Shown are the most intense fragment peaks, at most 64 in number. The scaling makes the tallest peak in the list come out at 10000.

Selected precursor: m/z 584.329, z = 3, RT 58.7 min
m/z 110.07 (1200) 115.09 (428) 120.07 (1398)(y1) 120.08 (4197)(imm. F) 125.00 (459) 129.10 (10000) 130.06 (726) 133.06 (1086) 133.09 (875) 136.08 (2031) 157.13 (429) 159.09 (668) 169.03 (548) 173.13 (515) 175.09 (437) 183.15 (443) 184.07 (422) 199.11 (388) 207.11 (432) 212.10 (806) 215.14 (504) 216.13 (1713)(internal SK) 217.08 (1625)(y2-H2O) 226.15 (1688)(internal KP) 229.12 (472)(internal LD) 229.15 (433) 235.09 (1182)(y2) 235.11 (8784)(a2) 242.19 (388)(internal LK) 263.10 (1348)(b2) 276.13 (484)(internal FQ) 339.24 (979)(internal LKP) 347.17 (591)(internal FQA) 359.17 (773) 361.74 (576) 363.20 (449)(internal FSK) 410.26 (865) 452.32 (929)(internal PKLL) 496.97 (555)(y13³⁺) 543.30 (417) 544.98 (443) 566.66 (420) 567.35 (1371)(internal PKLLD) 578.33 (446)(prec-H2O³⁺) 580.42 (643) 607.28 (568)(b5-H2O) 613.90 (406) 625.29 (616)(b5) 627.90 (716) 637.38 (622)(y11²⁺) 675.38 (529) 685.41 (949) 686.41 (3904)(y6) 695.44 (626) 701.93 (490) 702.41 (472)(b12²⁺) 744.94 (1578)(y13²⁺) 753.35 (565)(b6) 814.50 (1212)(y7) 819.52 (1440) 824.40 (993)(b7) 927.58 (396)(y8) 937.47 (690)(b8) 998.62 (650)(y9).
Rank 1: DFSKFQALKPKLLDT
Assignment confidence: firm
Modifications: none | Molecular formula: C82H131N19O23 | Bond coverage: 10 of 14 | Protein's organism: Homo sapiens | Order taken from the database: D1-F2, S3-K4, P10-L12

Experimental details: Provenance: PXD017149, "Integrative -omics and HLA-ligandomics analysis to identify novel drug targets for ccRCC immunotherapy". Species sampled: Homo sapiens. Sample details: material: tumor tissue; clinical group: clear cell renal cell carcinoma; extract: HLA class II peptides (Tü39 and L243 immunoprecipitation). The analysis was done without digesting the sample with a protease. Instrument: LTQ Orbitrap, HCD.